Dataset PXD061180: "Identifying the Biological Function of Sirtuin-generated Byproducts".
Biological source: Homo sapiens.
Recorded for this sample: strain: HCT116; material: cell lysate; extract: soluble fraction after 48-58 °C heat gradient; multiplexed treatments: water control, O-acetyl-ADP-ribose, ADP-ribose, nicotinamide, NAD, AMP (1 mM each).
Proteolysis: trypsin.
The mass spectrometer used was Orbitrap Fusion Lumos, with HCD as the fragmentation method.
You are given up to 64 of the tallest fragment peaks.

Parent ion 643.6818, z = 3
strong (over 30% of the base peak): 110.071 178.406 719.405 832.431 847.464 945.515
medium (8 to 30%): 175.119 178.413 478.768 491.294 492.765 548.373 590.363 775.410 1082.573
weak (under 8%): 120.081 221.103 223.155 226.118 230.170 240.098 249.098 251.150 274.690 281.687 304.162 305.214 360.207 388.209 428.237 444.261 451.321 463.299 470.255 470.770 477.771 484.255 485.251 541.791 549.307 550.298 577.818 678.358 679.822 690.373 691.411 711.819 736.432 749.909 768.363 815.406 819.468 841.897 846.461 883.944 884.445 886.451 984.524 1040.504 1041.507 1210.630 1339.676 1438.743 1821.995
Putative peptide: (+304.21)-WVEQHLGPQFVER - almost certain
Formula: C83[13C]7H134N22[15N]2O23; Source protein: 5'(3')-deoxyribonucleotidase, cytosolic type (NT5C, Q8TCD5); Residues: 115-127; Neutral mass: 1928.024 Da; Order not fixed by the main ion series: F10-V11
Interpreted peaks: y7 832.431, b4 847.464, imm. H 110.071, y8 945.515, b3 719.405, b5++ 492.765, y6 775.410, b2 590.363, b1 491.294, y9 1082.573, y1 175.119, a4 819.468, y7-NH3 815.406, y11 1339.676, y4 550.298, y9++ 541.791, imm. F 120.081, HL-CO internal 223.155, HL internal 251.150, y6++ 388.209, y10 1210.630, y2 304.162, b7++ 577.818, a1 463.299, y12 1438.743, b5 984.524, a3 691.411, b6++ 549.307, PQ internal 226.118, intact tag 305.214, b9++ 690.373, y5 678.358, b5-NH3++ 484.255